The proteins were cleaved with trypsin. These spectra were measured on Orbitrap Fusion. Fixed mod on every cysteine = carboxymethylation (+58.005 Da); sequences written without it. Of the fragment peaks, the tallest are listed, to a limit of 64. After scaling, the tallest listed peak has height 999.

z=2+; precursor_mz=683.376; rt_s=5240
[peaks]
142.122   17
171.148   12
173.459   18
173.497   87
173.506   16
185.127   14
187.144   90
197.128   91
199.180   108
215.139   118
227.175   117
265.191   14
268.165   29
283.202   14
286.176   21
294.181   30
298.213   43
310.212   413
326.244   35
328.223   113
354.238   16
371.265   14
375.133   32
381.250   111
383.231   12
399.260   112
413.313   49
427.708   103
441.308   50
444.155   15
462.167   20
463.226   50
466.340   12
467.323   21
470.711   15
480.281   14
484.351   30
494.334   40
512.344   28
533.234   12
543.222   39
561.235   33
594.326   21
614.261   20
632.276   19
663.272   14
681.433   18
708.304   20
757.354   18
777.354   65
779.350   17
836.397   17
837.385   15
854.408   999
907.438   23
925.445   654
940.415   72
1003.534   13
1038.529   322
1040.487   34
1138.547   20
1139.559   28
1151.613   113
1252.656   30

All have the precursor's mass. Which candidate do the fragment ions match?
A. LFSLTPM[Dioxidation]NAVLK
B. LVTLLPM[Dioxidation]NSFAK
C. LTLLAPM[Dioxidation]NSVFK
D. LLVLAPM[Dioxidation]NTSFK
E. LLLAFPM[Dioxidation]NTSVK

C fits best.

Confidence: highly likely, 90%
Ions assigned: 294.181 = y2 | 480.281 = y4 | 594.326 = y5 | 757.354 = y6 | 854.408 = y7 | 427.708 = y7 2+ | 925.445 = y8 | 463.226 = y8 2+ | 1038.529 = y9 | 1151.613 = y10 | 1252.656 = y11 | 215.139 = b2 | 328.223 = b3 | 441.308 = b4 | 512.344 = b5 | 836.397 = y7-H2O | 837.385 = y7-NH3 | 907.438 = y8-H2O | 197.128 = b2-H2O | 310.212 = b3-H2O | 494.334 = b5-H2O | 187.144 = a2 | 413.313 = a4 | 484.351 = a5 | 185.127 = LA internal | 199.180 = LL-CO internal | 227.175 = LL internal | 298.213 = LLA internal | 375.133 = PM[Dioxidation]N internal | 399.260 = TLLA internal | 462.167 = PM[Dioxidation]NS internal | 561.235 = PM[Dioxidation]NSV internal | 708.304 = PM[Dioxidation]NSVF internal